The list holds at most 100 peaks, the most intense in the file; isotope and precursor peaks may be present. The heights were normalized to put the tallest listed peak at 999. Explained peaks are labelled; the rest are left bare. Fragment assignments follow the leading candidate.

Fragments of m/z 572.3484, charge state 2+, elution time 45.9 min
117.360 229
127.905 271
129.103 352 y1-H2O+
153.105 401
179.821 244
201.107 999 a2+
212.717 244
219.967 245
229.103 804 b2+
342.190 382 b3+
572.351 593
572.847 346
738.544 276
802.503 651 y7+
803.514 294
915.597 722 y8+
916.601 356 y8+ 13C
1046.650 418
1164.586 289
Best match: PMILETLKAK (confidence 60%); or anything else (confidence 40%)
Measured neutral mass: 1142.682 Da

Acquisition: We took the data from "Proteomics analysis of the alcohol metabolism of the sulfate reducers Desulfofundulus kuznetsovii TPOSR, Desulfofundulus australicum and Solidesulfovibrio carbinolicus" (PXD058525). Recorded for this sample: material: cells; genotype: wild type; treatment: electron donor: ethanol; dose: 20 mM; medium: sulfate basal medium with cobalt and vitamin B12; time: mid-exponential phase. Enzyme used for proteolysis: trypsin. Instrument: Orbitrap Exploris 480, HCD.